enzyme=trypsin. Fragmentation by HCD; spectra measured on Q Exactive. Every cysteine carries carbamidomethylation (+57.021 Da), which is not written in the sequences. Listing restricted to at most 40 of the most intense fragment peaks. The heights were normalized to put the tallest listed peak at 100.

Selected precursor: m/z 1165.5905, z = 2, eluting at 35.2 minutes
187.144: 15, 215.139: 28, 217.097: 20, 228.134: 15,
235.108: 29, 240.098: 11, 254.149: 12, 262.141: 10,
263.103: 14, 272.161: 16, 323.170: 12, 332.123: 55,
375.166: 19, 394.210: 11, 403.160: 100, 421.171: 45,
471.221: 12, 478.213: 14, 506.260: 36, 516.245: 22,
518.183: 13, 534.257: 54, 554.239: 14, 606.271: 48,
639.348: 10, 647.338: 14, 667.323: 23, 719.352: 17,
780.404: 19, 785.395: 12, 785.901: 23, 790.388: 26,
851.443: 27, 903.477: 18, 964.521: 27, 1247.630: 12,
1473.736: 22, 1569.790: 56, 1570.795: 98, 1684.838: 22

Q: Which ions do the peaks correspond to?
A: 262.14 is y_2; 478.21 is y_4; 606.27 is y_6; 719.35 is y_7; 790.39 is y_8; 903.48 is y_9; 1247.63 is y_12; 1569.79 is y_15; 785.40 is y_15++; 263.10 is b_2; 421.17 is b_4; 534.26 is b_5; 647.34 is b_6; 332.12 is b_3-H2O; 403.16 is b_4-H2O; 516.25 is b_5-H2O; 235.11 is a_2; 506.26 is a_5; 228.13 is int(IN); 254.15 is int(SAI-H2O); 272.16 is int(SAI); 323.17 is int(PPQ); 394.21 is int(PPQA); 554.24 is int(PPQAC); 667.32 is int(PPQACI); 785.90 is y_15++ isotope; 1570.80 is y_15 isotope

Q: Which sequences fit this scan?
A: N(+0.98)FSAIINPPQACILAIGASEDK [98%]